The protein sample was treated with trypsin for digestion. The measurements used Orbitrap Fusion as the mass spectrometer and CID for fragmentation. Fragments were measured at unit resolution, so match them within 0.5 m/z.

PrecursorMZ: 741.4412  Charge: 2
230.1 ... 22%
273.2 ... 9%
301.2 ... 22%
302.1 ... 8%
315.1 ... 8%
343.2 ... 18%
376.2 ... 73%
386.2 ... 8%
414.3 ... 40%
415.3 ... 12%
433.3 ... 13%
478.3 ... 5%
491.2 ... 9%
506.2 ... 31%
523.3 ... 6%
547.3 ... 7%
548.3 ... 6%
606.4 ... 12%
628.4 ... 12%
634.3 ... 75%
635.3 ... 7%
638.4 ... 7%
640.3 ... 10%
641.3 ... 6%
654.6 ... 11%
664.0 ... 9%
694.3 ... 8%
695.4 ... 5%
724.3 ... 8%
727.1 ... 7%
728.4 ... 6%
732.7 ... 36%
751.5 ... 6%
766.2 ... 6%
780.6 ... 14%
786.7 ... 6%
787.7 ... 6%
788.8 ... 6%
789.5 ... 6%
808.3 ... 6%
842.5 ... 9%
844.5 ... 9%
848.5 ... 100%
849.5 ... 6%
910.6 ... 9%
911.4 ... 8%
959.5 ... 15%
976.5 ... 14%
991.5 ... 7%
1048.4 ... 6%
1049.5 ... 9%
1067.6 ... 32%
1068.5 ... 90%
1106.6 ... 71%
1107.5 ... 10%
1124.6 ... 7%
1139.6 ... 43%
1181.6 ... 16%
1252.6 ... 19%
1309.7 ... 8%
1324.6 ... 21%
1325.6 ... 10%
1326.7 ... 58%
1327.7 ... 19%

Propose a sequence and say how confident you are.
[TMT6plex]-LYQPLFDK[TMT6plex]
ID confidence: near certain, 99%

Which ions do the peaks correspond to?
a1 at 315.1; b1 at 343.2; y1 at 376.2; a2 at 478.3; y2 at 491.2; b2 at 506.2; a3 at 606.4; b3 at 634.3; b3 iso1 at 635.3; y3 at 638.4; precursor-18^2+ at 732.7; y4 at 751.5; b5 at 844.5; y5 at 848.5; y5 iso1 at 849.5; y6-17 at 959.5; y6 at 976.5; b6 at 991.5; b7 at 1106.6; b7 iso1 at 1107.5; y7 at 1139.6

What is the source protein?
Nucleosome assembly protein 1-like 4 (NAP1L4, Q99733), residues 98 to 105 (not unique: other genes encoding it, 1).